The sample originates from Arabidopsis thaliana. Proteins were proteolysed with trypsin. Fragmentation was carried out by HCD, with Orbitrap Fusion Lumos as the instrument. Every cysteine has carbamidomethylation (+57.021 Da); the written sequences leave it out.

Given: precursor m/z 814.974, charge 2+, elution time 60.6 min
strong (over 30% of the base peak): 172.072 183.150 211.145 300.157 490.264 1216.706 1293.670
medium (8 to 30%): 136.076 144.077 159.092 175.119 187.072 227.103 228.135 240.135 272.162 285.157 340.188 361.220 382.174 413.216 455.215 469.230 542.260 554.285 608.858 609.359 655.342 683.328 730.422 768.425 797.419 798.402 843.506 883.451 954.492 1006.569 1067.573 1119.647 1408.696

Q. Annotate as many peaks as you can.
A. y1+ +R 175.12 | y6+ 730.42 | y7+ +L 843.51 | y8+ +Y 1006.57 | y9+ +L 1119.65 | y10+ +P 1216.71 | y10++ 608.86 | b2+ +DA 187.07 | b3+ +L 300.16 | b7-H2O+ 768.43 | a3+ 272.16 | Y immonium 136.08 | y10++ iso1 609.36

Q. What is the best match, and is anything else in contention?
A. DALLPLYLNSQILR [very high]

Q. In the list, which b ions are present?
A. b2 and b3.

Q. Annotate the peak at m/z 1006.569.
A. m/z 1006.569 corresponds to y8+, i.e. the last 8 residues (YLNSQILR), charge 1+.